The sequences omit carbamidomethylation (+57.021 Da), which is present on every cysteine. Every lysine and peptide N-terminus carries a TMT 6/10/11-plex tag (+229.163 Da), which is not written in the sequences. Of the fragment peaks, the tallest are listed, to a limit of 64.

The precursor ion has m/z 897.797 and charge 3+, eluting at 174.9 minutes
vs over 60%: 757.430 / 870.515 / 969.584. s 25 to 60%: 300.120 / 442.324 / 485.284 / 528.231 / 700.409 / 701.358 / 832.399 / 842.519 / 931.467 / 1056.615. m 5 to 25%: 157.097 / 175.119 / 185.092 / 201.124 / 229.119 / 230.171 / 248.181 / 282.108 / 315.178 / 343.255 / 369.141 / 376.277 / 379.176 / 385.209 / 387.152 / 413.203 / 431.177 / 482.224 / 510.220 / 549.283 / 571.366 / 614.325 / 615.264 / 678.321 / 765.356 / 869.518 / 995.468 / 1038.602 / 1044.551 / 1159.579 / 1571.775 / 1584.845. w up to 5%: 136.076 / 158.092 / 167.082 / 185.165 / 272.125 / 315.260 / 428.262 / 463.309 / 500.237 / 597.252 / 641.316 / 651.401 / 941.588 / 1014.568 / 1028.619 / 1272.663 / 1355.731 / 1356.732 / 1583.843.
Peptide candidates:
#1 LVEEGIVSPSDLDLVMSEGLGM[Oxidation]R 99%
Modifications: oxidation on M22; Elemental formula: C112[13C]4H196N27[15N]O40S2; Matched intensity: 91%; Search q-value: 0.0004; Protein: Lambda-crystallin homolog (CRYL1, Q9Y2S2); Precursor neutral mass: 2690.369 Da; Order not shown by the fragments: P9-D11, L12-D13, V15-M16, G19-L20, G21-M22
Matched peaks:
175.119  y1 +R
379.176  y3 +GM[Oxidation]
549.283  y5 +GL
678.321  y6 +E
765.356  y7 +S
995.468  y9 +VM
343.255  b1 +L
442.324  b2 +V
571.366  b3 +E
700.409  b4 +E
757.430  b5 +G
870.515  b6 +I
969.584  b7 +V
1056.615  b8 +S
1355.731  b11 +PSD
1583.843  b13 +LD
158.092  y1-NH3
315.178  y3-CH4SO
428.262  y4-CH4SO
485.284  y5-CH4SO
614.325  y6-CH4SO
701.358  y7-CH4SO
832.399  y8-CH4SO
931.467  y9-CH4SO
1044.551  y10-CH4SO
1159.579  y11-CH4SO
1272.663  y12-CH4SO
1571.775  y15-CH4SO
1038.602  b8-H2O
315.260  a1
842.519  a6
941.588  a7
1028.619  a8
157.097  int(SP-CO)
167.082  int(SP-H2O)
185.092  int(SP)
201.124  int(VE-CO)
229.119  int(VE)
272.125  int(SPS)
282.108  int(PSD-H2O)
300.120  int(PSD)
387.152  int(SPSD)
413.203  int(PSDL)
431.177  int(SDLD)
528.231  int(PSDLD)
641.316  int(PSDLDL)
230.171  intact tag
1356.732  b11 M+1
1584.845  b13 M+1

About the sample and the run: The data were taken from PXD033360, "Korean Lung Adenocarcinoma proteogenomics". The material is from Homo sapiens. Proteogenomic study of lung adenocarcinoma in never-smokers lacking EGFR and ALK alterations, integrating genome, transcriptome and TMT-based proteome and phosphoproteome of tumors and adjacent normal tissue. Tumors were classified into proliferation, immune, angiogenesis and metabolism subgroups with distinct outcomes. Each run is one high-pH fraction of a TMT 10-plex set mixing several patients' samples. The sample: material: lung tissue; clinical group: never-smoker lung adenocarcinoma without EGFR or ALK alteration; extract: tryptic peptides, high-pH reversed-phase fraction, global proteome; fraction: 5. Peptides were generated by digestion with trypsin. Peptides were fragmented with HCD and the spectra were recorded on Q Exactive.